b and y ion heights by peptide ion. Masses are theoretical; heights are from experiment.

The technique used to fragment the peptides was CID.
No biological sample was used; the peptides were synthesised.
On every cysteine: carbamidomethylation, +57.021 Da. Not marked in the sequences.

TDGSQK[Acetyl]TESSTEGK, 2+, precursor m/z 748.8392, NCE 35
217.0819 2 b2
274.1034 2 b3
333.1768 7 y3
361.1354 3 b4
434.2245 13 y4
488.7145 1 b9^2
489.1940 8 b5
521.2566 21 y5
568.7751 11 y10^2
608.2886 50 y6
612.2911 6 y11^2
640.8019 60 y12^2
659.2995 19 b6
698.3154 9 y13^2
737.3312 35 y7
760.3472 4 b7
838.3788 100 y8
889.3898 13 b8
976.4218 7 b9
1008.4844 59 y9
1063.4539 4 b10
1136.5430 16 y10
1164.5015 2 b11
1223.5750 5 y11
1280.5964 11 y12
1293.5441 9 b12
1350.5656 2 b13

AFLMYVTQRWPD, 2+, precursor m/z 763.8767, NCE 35
231.0975 20 y2
332.1969 6 b3
417.1768 14 y3
463.2374 4 b4
532.7616 2 y8^2
555.7919 20 b9^2
573.2780 23 y4
598.2819 9 y9^2
626.3007 23 b5
648.8315 22 b10^2
654.8239 21 y10^2
697.3579 37 b11^2
701.3365 20 y5
725.3691 23 b6
728.3581 8 y11^2
802.3842 22 y6
826.4167 6 b7
901.4526 14 y7
954.4753 11 b8
1064.5160 13 y8
1110.5764 41 b9
1195.5564 4 y9
1296.6558 100 b10
1308.6405 2 y10

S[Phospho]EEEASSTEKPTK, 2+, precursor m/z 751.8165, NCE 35
345.2133 2 y3
473.3082 2 y4
603.7961 2 y11^2
668.3174 2 y12^2
703.3985 100 y6
877.4625 2 y8
948.4996 2 y9
1077.5422 1 y10

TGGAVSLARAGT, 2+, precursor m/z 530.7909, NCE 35
159.0764 4 b2
216.0979 9 b3
248.1241 2 y3
287.1350 26 b4
386.2034 57 b5
387.7271 9 y8^2
404.2252 20 y4
407.2325 2 b9^2
442.7511 13 b10^2
451.7563 1 y10^2
471.2618 24 b11^2
473.2354 9 b6
475.2623 42 y5
480.2671 2 y11^2
586.3195 17 b7
588.3464 24 y6
657.3566 29 b8
675.3784 100 y7
774.4468 33 y8
813.4577 23 b9
845.4839 2 y9
884.4948 10 b10
902.5054 3 y10
941.5163 5 b11

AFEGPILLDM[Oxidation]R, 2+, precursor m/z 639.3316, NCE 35
219.1128 24 b2
322.1544 31 y2
348.1554 13 b3
405.1768 15 b4
437.1813 71 y3
465.7575 13 y8^2
502.2296 3 b5
530.2788 81 y9^2
550.2654 84 y4
603.8130 10 y10^2
615.3137 37 b6
663.3494 71 y5
728.3978 42 b7
776.4335 5 y6
841.4818 37 b8
873.4863 76 y7
930.5077 100 y8
956.5088 15 b9
1059.5503 27 y9
1103.5442 3 b10

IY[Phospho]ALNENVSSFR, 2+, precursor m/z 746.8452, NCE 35
322.1874 8 y2
357.1210 45 b2
409.2194 24 y3
428.1581 50 b3
496.2514 87 y4
541.2422 44 b4
568.7884 2 y10^2
595.3198 21 y5
655.2851 19 b5
690.3032 9 y11^2
709.3628 51 y6
784.3277 14 b6
838.4053 44 y7
898.3706 10 b7
952.4483 100 y8
997.4390 43 b8
1065.5323 36 y9
1084.4711 7 b9
1136.5695 78 y10
1171.5031 3 b10
1318.5715 4 b11
1379.5991 4 y11

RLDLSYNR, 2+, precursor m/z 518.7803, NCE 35
175.1190 8 y1
270.1924 6 b2
289.1619 2 y2
326.6743 2 y5^2
385.2194 78 b3
452.2252 2 y3
498.3035 11 b4
539.2573 6 y4
585.3355 14 b5
652.3413 100 y5
748.3988 17 b6
767.3682 15 y6
862.4418 25 b7
880.4523 21 y7

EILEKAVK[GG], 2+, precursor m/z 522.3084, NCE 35
243.1339 23 b2
261.1557 100 y1
344.7030 7 y5^2
356.2180 8 b3
360.2242 17 y2
392.2342 8 b7^2
401.2451 17 y6^2
431.2613 7 y3
457.7871 6 y7^2
485.2606 10 b4
559.3562 17 y4
613.3555 2 b5
684.3926 6 b6
688.3988 22 y5
783.4611 50 b7
801.4828 59 y6
914.5670 50 y7

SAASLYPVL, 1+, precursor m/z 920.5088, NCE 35
328.2231 16 y3
430.2296 6 b5
491.2864 40 y4
593.2930 100 b6
604.3705 2 y5
690.3457 5 b7
691.4025 3 y6
762.4396 4 y7
789.4141 33 b8

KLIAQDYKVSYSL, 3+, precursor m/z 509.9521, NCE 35
219.1339 5 y2
355.2704 2 b3
382.1973 3 y3
416.7318 2 b7^2
426.3075 3 b4
430.2316 3 y7^2
480.7793 3 b8^2
487.7451 2 y8^2
530.3135 3 b9^2
554.3661 2 b5
568.2977 2 y5
573.8295 4 b10^2
655.3611 31 b11^2
669.3930 4 b6
696.3926 3 y6
698.8772 100 b12^2
700.3770 30 y12^2
832.4564 2 b7

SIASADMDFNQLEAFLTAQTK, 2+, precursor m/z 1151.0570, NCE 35
359.1925 6 b4
376.2191 13 y3
430.2296 2 b5
447.2562 35 y4
545.2566 9 b6
548.3038 66 y5
661.3879 79 y6
676.2971 7 b7
682.3644 1 y12^2
755.8986 3 y13^2
791.3240 16 b8
808.4564 82 y7
879.4935 100 y8
936.4459 4 y16^2
938.3924 15 b9
971.9644 6 y17^2
1008.5360 92 y9
1015.4804 27 y18^2
1050.9989 48 y19^2
1052.4353 19 b10
1107.5410 2 y20^2
1121.6201 74 y10
1180.4939 16 b11
1249.6787 33 y11
1293.5780 26 b12
1363.7216 88 y12
1422.6206 25 b13
1493.6577 23 b14
1510.7900 52 y13
1625.8170 71 y14
1640.7261 23 b15
1753.8102 20 b16
1756.8574 22 y15
1854.8578 13 b17
1871.8844 23 y16
1925.8949 9 b18
1942.9215 3 y17

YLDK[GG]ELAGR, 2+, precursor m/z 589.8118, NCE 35
175.1190 3 y1
232.1404 31 y2
277.1547 17 b2
303.1775 42 y3
392.1816 13 b3
394.2247 9 y6^2
416.2616 39 y4
451.7382 57 y7^2
502.7560 1 b8^2
508.2802 29 y8^2
545.3042 51 y5
634.3195 16 b4
763.3621 19 b5
787.4421 32 y6
876.4462 28 b6
902.4690 100 y7
947.4833 35 b7
1004.5048 6 b8
1015.5531 3 y8

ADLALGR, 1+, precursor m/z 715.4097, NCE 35
300.1554 3 b3
371.1925 3 b4
484.2766 2 b5
529.3456 100 y5